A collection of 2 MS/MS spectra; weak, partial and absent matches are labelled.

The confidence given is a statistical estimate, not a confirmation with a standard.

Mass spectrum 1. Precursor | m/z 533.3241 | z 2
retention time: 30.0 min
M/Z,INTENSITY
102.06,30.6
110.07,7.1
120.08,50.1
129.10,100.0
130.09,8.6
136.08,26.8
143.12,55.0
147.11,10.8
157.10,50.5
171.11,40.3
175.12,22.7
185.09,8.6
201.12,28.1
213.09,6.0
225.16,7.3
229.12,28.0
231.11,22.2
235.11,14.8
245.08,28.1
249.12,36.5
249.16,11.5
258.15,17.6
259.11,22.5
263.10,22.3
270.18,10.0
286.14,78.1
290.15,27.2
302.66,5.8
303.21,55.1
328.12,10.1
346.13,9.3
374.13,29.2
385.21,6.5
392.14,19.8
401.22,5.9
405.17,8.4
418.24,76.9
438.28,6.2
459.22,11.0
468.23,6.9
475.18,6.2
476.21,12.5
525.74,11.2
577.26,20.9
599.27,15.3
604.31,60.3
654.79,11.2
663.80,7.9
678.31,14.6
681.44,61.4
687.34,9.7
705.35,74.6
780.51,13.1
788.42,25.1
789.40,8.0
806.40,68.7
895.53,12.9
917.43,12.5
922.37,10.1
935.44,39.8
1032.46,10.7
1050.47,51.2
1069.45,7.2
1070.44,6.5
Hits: {"[Carbamidomethyl]-IDVPALRPK": "more likely than not"}
Marked peaks: 129.10 is y1-H2O; 286.14 is b2; 681.44 is y6; 143.12 is a1; 171.11 is b1; 258.15 is a2; 780.51 is y7; 895.53 is y8; 147.11 is y1; 130.09 is y1-NH3; 385.21 is b3

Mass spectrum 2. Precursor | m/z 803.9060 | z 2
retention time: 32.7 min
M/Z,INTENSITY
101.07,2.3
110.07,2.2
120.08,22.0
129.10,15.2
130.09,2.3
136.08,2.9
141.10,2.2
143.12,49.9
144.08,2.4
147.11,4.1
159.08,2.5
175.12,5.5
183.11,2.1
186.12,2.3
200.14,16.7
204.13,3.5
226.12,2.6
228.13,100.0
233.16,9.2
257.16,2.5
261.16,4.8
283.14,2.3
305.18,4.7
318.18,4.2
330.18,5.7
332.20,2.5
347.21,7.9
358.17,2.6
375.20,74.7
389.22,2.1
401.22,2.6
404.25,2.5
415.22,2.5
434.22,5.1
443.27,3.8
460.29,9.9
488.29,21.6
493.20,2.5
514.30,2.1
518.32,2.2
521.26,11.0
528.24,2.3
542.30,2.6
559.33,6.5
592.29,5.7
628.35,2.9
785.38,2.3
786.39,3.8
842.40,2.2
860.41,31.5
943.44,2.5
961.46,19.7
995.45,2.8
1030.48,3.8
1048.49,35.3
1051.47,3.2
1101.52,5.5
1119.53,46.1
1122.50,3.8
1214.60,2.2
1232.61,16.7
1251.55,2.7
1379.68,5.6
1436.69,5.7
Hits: {"[Carbamidomethyl]-LGFIASTGPNASESAK": "highly likely"}
Molecular formula: C69H111N19O25 | Backbone bonds with an ion: 12 of 15
Marked peaks: 228.13 is b2; 375.20 is b3; 143.12 is a1; 1119.53 is y12; 1048.49 is y11; 860.41 is y9; 120.08 is imm(F); 488.29 is b4; 961.46 is y10; 200.14 is a2; 1232.61 is y13; 129.10 is y1-H2O; 521.26 is y5; 460.29 is a4; 233.16 is internal-FI-CO; 347.21 is a3; 559.33 is b5; 1436.69 is y15; 592.29 is y6; 1379.68 is y14; 1101.52 is y12-H2O; 434.22 is y4; 261.16 is internal-FI; 305.18 is y3; 318.18 is internal-GFI; 147.11 is y1; 1030.48 is y11-H2O; 628.35 is b6-H2O; 332.20 is internal-FIA; 159.08 is internal-AS; 943.44 is y10-H2O; 785.38 is y8-H2O; 283.14 is internal-PNA; 130.09 is y1-NH3; 842.40 is y9-H2O; 1214.60 is y13-H2O; 389.22 is internal-GFIA

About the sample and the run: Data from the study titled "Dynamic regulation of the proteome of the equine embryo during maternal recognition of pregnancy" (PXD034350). organism=Equus caballus. The enzyme used for digestion was trypsin. Instrument and fragmentation method: Q Exactive HF, HCD.